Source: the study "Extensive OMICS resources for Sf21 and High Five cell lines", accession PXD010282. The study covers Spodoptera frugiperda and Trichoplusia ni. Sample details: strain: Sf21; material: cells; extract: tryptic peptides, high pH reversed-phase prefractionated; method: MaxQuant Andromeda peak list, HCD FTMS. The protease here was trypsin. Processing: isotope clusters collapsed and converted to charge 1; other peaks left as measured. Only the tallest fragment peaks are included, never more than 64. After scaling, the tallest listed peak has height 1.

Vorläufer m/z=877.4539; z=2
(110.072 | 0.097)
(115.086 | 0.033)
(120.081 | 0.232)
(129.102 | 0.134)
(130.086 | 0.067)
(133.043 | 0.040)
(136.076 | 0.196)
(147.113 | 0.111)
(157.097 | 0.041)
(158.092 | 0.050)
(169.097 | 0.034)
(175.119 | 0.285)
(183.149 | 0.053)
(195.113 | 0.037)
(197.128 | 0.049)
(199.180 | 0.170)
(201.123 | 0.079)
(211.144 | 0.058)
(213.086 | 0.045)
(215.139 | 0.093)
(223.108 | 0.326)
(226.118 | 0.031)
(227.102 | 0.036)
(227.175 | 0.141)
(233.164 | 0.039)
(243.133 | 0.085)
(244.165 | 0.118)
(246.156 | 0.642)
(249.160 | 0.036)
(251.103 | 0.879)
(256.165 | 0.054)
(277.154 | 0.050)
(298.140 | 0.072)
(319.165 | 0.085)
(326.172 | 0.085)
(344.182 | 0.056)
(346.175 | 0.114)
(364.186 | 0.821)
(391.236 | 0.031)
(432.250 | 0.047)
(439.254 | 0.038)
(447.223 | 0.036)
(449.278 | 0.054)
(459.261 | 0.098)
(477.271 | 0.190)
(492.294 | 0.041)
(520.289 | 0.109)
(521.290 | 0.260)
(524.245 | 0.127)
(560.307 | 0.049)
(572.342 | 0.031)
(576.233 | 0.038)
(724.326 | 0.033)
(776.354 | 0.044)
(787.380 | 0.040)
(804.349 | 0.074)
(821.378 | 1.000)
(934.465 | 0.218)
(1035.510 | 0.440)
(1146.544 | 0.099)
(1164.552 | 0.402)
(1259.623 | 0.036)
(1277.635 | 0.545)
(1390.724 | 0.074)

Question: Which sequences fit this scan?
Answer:
1. SYLILETLPAEYDAR | 0.99

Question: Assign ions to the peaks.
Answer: 175.119: y1 | 246.156: y2 | 524.245: y4 | 724.326: y6 | 821.378: y7 | 934.465: y8 | 1035.510: y9 | 1164.552: y10 | 1277.635: y11 | 1390.724: y12 | 251.103: b2 | 364.186: b3 | 477.271: b4 | 158.092: y1-NH3 | 804.349: y7-NH3 | 1146.544: y10-H2O | 1259.623: y11-H2O | 346.175: b3-H2O | 459.261: b4-H2O | 572.342: b5-H2O | 223.108: a2 | 449.278: a4 | 169.097: int(PA) | 183.149: int(LP-CO) | 197.128: int(TL-H2O) | 199.180: int(LI-CO) | 211.144: int(LP) | 215.139: int(TL) | 227.175: int(LI) | 243.133: int(LE) | 249.160: int(YL-CO) | 277.154: int(YL) | 298.140: int(PAE) | 326.172: int(LET-H2O) | 344.182: int(LET) | 576.233: int(PAEYD) | 136.076: imm Y

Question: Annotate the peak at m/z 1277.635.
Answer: For m/z 1277.635, the assignment is y11: the last 11 residues (LETLPAEYDAR), charge 1+.

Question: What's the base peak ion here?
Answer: m/z 821.378 = y7; the last 7 residues (PAEYDAR), charge 1+.

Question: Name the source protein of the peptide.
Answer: 26S proteasome regulatory subunit 6A-B (LOC118275405, A0A2H1WL04, Spodoptera frugiperda), residues 146 to 160; number of other genes with the same peptide: 1.

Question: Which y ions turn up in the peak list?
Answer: y1, y2, y4, y6, y7, y8, y9, y10, y11 and y12.